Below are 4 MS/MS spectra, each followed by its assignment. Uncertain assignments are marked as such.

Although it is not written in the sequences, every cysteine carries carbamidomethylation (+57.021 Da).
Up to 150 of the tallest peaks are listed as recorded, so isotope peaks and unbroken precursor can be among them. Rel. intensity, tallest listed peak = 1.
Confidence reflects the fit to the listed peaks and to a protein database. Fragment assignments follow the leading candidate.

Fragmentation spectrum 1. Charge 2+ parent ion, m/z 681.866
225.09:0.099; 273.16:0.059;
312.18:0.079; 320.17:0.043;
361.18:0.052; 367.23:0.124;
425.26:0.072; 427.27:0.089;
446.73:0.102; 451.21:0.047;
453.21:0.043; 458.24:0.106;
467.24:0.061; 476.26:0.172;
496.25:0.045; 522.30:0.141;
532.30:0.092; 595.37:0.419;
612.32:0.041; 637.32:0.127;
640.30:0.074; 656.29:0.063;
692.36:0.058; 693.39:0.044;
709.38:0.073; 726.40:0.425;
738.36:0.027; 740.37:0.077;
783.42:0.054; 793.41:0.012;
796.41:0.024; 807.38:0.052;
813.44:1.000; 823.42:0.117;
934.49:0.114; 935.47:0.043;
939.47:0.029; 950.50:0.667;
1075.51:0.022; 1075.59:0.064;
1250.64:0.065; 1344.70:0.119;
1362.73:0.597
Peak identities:
312.18 y2 +HR
425.26 y3 +I
595.37 y5 +GL
813.44 y7 +SM
950.50 y8 +H
532.30 y9^2+ +I
709.38 y6-NH3
796.41 y7-NH3
467.24 y8-NH3^2+
807.38 b8-H2O
1362.73 precursor
Top hit: LDAIHSMGLIHR
Confidence: 0.99

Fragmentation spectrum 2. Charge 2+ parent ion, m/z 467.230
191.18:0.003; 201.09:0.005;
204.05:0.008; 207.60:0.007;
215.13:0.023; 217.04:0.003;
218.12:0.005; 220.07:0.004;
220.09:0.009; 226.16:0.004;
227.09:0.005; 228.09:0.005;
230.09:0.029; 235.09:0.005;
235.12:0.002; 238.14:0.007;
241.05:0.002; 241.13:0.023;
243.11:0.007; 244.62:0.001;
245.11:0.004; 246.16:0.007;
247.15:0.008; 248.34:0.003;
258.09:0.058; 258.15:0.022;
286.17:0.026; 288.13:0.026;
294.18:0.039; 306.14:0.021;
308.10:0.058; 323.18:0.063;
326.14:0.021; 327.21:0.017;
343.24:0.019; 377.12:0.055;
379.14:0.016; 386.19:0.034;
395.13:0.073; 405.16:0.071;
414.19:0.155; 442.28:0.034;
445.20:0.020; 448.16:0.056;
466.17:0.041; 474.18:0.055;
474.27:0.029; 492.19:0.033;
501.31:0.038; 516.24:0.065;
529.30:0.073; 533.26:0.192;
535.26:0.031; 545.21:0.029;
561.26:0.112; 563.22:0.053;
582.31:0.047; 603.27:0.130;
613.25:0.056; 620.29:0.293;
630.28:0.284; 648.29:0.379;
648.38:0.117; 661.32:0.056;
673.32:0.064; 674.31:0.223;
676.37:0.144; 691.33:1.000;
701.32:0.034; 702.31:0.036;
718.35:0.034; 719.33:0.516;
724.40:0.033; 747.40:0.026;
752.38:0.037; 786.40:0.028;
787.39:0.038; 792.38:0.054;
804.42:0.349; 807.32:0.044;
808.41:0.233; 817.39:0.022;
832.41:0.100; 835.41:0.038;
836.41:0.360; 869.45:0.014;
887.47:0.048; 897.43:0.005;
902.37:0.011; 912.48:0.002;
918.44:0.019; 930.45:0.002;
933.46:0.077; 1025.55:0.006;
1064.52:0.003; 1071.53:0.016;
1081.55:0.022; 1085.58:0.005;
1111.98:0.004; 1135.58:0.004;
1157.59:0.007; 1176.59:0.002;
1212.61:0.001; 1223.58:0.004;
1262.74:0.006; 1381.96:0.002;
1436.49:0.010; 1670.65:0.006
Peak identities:
442.28 y4
529.30 y5 +S
676.37 y6 +F
836.41 y7 +C
258.09 b2 +[+26.0157]-AC
405.16 b3 +F
492.19 b4 +S
474.18 b4-H2O
230.09 a2
933.46 precursor
Top hit: [+26.0157]-ACFSGLPR
Confidence: 0.40

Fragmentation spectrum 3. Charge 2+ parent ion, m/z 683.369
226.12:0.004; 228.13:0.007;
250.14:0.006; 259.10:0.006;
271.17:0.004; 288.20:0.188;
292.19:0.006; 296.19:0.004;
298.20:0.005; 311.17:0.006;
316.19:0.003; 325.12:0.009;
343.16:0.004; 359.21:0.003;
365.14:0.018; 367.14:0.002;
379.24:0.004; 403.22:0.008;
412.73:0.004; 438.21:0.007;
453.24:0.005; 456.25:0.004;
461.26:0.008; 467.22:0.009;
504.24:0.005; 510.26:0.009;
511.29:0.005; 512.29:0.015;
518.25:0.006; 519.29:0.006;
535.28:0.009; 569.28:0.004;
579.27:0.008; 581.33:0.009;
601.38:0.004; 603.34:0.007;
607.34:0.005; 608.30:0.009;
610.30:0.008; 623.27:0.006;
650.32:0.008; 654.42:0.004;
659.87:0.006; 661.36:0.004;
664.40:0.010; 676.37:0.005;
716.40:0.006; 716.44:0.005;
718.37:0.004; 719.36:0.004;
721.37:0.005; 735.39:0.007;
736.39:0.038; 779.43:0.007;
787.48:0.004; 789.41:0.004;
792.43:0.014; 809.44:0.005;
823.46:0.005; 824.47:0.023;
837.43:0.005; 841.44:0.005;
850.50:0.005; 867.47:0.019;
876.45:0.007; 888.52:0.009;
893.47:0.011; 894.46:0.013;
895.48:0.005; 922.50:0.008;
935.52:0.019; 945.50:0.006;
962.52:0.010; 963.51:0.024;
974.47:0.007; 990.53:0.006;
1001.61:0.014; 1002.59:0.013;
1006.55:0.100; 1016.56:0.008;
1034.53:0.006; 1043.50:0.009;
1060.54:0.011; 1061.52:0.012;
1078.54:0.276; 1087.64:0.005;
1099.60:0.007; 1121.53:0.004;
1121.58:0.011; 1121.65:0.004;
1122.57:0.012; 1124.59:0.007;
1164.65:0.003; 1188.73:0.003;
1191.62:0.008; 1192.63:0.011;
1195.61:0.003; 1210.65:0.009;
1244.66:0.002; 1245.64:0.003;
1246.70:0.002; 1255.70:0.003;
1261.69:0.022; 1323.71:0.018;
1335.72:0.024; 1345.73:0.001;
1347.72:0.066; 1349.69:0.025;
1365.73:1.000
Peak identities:
288.20 y2 +LR
403.22 y3 +D
603.34 y5 +IS
888.52 y8 +TAI
228.13 b2 +NI
365.14 b3 +D[+21.9819]
579.27 b5 +LT
963.51 b9
1078.54 b10 +D
1191.62 b11 +L
271.17 y2-NH3
1121.58 y10-NH3
945.50 b9-H2O
1060.54 b10-H2O
1061.52 b10-NH3
1365.73 precursor
Top hit: NIDLTAIISDLR + a sodium ion in place of a proton (+21.982 Da) (site open)
Confidence: 0.30

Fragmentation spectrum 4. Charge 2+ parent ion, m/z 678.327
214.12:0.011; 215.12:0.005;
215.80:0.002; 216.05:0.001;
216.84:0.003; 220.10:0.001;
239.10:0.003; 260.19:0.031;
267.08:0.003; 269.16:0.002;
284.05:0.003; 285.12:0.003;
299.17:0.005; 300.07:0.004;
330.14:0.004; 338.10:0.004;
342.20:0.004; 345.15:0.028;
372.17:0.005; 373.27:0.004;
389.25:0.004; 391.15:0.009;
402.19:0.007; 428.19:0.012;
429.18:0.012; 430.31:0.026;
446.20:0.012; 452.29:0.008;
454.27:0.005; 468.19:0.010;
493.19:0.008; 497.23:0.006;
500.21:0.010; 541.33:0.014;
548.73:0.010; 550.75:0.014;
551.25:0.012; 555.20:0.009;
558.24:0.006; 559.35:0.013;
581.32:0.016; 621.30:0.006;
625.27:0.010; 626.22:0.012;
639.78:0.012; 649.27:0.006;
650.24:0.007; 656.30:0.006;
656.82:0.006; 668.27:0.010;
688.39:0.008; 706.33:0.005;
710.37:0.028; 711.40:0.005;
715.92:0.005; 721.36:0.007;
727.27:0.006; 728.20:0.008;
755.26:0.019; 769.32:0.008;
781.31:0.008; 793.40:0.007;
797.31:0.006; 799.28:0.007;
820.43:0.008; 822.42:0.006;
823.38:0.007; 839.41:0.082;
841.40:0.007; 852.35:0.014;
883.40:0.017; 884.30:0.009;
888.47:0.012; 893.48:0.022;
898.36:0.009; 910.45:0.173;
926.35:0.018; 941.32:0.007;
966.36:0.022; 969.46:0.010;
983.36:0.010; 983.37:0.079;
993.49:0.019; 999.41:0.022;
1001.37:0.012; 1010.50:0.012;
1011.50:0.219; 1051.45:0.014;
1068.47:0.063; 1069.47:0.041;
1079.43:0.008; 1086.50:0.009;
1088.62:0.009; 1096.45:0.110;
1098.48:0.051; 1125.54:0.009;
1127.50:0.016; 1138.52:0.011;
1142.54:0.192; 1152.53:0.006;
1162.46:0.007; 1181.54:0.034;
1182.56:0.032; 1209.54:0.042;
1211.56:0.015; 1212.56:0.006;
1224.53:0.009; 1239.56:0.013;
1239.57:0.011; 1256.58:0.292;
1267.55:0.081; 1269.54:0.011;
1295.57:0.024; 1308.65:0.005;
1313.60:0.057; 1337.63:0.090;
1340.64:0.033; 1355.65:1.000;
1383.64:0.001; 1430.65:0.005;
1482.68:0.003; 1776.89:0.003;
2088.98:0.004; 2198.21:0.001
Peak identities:
260.19 y2 +LK
430.31 y4 +GL
559.35 y5 +E
688.39 y6 +E
839.41 y7 +E[+21.9819]
910.45 y8 +A
1011.50 y9 +T
1142.54 y10 +M
1256.58 y11 +N
214.12 b2 +VN
345.15 b3 +M
446.20 b4 +T
668.27 b6 +AE[+21.9819]
797.31 b7 +E
926.35 b8 +E
983.37 b9 +G
1096.45 b10 +L
1209.54 b11 +L
541.33 y5-H2O
993.49 y9-H2O
1239.56 y11-NH3
428.19 b4-H2O
429.18 b4-NH3
500.21 b5-NH3
650.24 b6-H2O
966.36 b9-NH3
1079.43 b10-NH3
769.32 a7
898.36 a8
1068.47 a10
1181.54 a11
1355.65 precursor
1069.47 a10 isotope
Top hit: VNMTAEEEGLLK with a sodium ion in place of a proton (+21.982 Da); the site is not settled
Confidence: 0.90

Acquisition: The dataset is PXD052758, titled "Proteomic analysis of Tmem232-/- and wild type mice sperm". The sample was sourced from Mus musculus. Proteins were proteolysed with trypsin. Spectra from timsTOF Pro. The software merged each recognised isotope cluster into one peak at charge 1.